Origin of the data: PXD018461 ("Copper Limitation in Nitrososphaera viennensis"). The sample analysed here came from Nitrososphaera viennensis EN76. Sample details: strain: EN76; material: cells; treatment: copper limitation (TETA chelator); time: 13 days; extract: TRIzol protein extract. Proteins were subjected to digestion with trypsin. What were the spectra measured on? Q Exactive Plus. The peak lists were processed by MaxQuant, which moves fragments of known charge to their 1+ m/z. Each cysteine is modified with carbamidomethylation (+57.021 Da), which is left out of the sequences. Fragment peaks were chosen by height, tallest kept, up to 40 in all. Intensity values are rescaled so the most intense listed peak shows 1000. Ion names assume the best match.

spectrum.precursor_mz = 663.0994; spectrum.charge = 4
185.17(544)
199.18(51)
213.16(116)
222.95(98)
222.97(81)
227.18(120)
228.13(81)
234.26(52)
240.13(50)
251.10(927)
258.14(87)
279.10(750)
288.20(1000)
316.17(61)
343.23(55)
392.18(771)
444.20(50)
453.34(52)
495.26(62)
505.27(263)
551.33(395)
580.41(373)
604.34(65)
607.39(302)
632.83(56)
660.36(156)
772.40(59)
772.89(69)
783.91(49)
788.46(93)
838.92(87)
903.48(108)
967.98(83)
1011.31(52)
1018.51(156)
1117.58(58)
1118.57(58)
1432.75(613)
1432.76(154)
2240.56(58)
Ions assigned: [(288.20, "y2+ +LR"), (660.36, "y6+"), (788.46, "y7+ +K"), (903.48, "y8+ +D"), (1018.51, "y9+ +D"), (1117.58, "y10+ +V"), (632.83, "y11++ +F"), (1432.75, "y13+ +PA"), (279.10, "b2+ +DY"), (392.18, "b3+ +L"), (505.27, "b4+ +I"), (604.34, "b5+ +V"), (772.40, "y14-H2O++"), (772.89, "y14-NH3++"), (251.10, "a2+"), (185.17, "internal-IV-CO"), (199.18, "internal-LI-CO"), (213.16, "internal-IV"), (227.18, "internal-LI"), (228.13, "internal-LN"), (240.13, "internal-IGS-H2O"), (258.14, "internal-IGS"), (316.17, "internal-PAF")]
Best match: DYLIVIGSLNEPAFVDDKTGVDLR
Est. probability: 0.99
Lower-ranked matches: -
Modified residues: none
Chemical formula: C119H189N29O39
Theoretical neutral mass: 2648.3697 Da
Error: -0.5 ppm
Intensity explained: 75%
Bond coverage: 12 of 23
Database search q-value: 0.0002
From protein: Uncharacterized protein (NVIE_1457, A0A060HQ44)
Precursor neutral mass: 2648.368 Da
Stretches of unproven order: D1-Y2, I6-E11, P12-A13, T19-D22, L23-R24